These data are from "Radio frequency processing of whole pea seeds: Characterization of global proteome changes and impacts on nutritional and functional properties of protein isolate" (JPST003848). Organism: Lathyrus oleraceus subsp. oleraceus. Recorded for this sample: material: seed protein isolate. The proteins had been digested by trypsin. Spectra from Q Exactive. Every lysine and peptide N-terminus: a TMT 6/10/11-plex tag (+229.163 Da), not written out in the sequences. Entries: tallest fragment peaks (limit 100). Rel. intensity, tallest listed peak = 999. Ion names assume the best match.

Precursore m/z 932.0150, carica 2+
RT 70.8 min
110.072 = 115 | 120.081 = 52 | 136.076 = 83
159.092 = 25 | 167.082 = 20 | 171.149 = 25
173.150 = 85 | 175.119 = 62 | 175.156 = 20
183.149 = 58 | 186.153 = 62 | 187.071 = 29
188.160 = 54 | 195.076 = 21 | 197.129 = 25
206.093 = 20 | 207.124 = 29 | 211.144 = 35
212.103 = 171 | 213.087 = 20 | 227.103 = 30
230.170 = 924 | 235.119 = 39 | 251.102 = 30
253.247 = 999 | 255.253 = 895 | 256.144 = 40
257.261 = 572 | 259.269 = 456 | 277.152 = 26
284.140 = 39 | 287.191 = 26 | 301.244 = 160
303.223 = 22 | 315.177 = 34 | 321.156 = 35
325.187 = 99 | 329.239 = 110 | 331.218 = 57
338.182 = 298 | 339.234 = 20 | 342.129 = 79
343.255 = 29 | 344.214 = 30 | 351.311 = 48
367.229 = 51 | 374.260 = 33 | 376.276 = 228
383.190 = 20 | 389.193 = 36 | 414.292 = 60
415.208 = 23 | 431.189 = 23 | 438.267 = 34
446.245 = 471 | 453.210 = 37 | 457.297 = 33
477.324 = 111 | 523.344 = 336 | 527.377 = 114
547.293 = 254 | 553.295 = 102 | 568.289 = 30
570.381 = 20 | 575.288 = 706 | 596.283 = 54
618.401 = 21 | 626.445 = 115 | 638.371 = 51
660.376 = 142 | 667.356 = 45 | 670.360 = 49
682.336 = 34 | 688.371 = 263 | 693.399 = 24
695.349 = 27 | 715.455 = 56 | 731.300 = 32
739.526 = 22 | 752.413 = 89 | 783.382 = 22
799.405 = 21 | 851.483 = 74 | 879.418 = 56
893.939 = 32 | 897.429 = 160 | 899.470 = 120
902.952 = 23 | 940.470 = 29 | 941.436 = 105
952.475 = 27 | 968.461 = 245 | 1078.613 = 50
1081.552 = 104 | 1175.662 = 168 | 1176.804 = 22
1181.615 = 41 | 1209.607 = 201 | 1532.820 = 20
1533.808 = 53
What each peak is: 376.276 (y1), 523.344 (y2), 638.371 (y3), 752.413 (y4), 851.483 (y5), 1078.613 (y7), 1175.662 (y8), 1532.820 (y11), 331.218 (b1), 446.245 (b2), 575.288 (b3), 688.371 (b4), 899.470 (b6), 670.360 (b4-H2O), 303.223 (a1), 547.293 (a3), 660.376 (a4), 325.187 (IPN internal), 120.081 (immonium F), 230.170 (tag ion)
Suggested sequence: TDEIPNIVNDFK [confident]
PTMs: only the fixed ones | Elemental formula: C78[13C]8H137N17[15N]2O26 | Calculated monoisotopic mass: 1862.0191 Da | Intensity explained: 37% | Bond coverage: 11 of 11 | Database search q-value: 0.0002 | Observed mass: 1862.015 Da